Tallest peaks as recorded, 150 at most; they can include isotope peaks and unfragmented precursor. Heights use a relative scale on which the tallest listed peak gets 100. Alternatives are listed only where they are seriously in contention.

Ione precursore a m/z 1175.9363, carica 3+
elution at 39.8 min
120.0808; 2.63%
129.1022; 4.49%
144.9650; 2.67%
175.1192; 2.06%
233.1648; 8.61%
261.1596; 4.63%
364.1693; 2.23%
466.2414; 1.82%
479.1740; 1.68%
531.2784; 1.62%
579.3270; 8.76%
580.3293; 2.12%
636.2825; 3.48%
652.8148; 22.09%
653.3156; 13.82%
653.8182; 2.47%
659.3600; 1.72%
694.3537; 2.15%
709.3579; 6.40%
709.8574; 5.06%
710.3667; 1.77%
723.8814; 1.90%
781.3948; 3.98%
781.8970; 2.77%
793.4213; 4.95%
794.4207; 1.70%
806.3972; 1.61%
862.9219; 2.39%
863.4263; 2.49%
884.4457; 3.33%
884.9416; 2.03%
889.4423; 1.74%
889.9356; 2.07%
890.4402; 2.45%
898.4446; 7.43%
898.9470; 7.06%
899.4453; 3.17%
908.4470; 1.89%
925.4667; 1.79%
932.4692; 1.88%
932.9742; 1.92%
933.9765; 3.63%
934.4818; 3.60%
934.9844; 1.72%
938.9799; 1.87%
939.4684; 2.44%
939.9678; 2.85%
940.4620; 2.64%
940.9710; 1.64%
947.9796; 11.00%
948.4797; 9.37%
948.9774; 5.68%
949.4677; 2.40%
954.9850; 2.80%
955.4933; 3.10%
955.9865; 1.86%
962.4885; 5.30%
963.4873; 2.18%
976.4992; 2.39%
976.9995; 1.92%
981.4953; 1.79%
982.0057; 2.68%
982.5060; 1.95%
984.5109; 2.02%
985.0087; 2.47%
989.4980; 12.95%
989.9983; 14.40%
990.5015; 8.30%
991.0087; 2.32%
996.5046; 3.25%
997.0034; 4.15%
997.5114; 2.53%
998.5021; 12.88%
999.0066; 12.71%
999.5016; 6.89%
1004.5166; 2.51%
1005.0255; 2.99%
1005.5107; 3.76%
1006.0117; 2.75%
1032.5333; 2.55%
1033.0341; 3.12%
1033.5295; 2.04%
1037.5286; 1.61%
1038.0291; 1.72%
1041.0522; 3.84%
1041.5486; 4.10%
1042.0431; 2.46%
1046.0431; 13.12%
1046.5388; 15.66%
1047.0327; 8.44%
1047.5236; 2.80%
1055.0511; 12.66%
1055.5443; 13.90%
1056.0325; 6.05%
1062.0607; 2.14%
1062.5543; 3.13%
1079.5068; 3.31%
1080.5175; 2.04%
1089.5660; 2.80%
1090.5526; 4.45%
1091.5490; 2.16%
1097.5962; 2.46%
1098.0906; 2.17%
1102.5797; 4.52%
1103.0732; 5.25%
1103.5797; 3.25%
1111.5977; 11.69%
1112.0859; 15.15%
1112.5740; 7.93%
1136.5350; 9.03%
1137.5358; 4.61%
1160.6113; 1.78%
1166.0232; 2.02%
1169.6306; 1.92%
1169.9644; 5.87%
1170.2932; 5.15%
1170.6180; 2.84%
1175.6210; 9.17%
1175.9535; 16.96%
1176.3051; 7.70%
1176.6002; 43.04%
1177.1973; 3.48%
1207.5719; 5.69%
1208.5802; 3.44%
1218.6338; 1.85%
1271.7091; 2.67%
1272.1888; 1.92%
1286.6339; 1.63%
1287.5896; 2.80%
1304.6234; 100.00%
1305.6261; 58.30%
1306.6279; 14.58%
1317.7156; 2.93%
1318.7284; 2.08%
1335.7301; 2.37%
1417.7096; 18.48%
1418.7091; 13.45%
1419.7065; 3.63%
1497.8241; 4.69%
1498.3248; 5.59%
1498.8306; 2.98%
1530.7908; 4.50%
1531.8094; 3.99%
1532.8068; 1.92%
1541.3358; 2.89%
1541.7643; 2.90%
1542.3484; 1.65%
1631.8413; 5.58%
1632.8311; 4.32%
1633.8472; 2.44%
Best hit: FICSNAGLRQKVEDYAVTILPAGGNDVDLYQR, confident, 99%
Modifications: none
Chemical formula: C155H245N43O49S
Calculated mass: 3524.7722 Da
Matched intensity: 67%
Backbone bonds with an ion: 24 of 31
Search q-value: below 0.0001
Source protein: Type II and III secretion system protein (Amuc_1098, B2UR39)
Residues: 393-424
Measured neutral mass: 3524.787 Da
Order not fixed by the main ion series: F1-I2, S4-A6, G7-R9, G24-N25, Y30-Q31
Peak labels: {"175.1192": "y1+", "466.2414": "y3+", "579.3270": "y4+", "694.3537": "y5+", "793.4213": "y6+", "908.4470": "y7+", "1079.5068": "y9+", "1136.5350": "y10+", "1207.5719": "y11+", "1304.6234": "y12+", "652.8148": "y12++", "1417.7096": "y13+", "709.3579": "y13++", "1530.7908": "y14+", "1631.8413": "y15+", "261.1596": "b2+", "364.1693": "b3+", "636.2825": "b6+", "962.4885": "b9+", "1090.5526": "b10+", "1218.6338": "b11+", "1317.7156": "b12+", "659.3600": "b12++", "723.8814": "b13++", "781.3948": "b14++", "862.9219": "b15++", "898.4446": "b16++", "947.9796": "b17++", "998.5021": "b18++", "1055.0511": "b19++", "1287.5896": "y12-NH3+", "889.4423": "b16-H2O++", "889.9356": "b16-NH3++", "938.9799": "b17-H2O++", "939.4684": "b17-NH3++", "989.4980": "b18-H2O++", "1046.0431": "b19-H2O++", "1102.5797": "b20-H2O++", "233.1648": "a2+", "1062.5543": "a10+", "120.0808": "imm(F)", "580.3293": "y4+ isotope", "653.3156": "y12++ isotope", "653.8182": "y12++ 2nd isotope", "709.8574": "y13++ isotope", "781.8970": "b14++ isotope", "794.4207": "y6+ isotope", "863.4263": "b15++ isotope", "890.4402": "b16-NH3++ isotope", "898.9470": "b16++ isotope", "899.4453": "b16++ 2nd isotope", "939.9678": "b17-NH3++ isotope", "940.4620": "b17-NH3++ 2nd isotope", "940.9710": "b17-NH3++ 3rd isotope", "948.4797": "b17++ isotope", "948.9774": "b17++ 2nd isotope", "963.4873": "b9+ isotope", "989.9983": "b18-H2O++ isotope", "990.5015": "b18-H2O++ 2nd isotope", "991.0087": "b18-H2O++ 3rd isotope", "999.0066": "b18++ isotope", "999.5016": "b18++ 2nd isotope", "1046.5388": "b19-H2O++ isotope", "1047.0327": "b19-H2O++ 2nd isotope", "1055.5443": "b19++ isotope", "1080.5175": "y9+ isotope", "1091.5490": "b10+ isotope", "1103.0732": "b20-H2O++ isotope", "1103.5797": "b20-H2O++ 2nd isotope", "1137.5358": "y10+ isotope", "1208.5802": "y11+ isotope", "1305.6261": "y12+ isotope", "1306.6279": "y12+ 2nd isotope", "1318.7284": "b12+ isotope", "1418.7091": "y13+ isotope", "1419.7065": "y13+ 2nd isotope", "1632.8311": "y15+ isotope", "1633.8472": "y15+ 2nd isotope"}

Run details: Material from Akkermansia muciniphila ATCC BAA-835 was analysed. Recorded for this sample: strain: MucT (ATCC BAA-835); material: cells; medium: basal medium; treatment: vehicle control; time: 12 h. Proteolytic enzyme: trypsin. Precursors were fragmented using HCD; instrument: Orbitrap Exploris 480.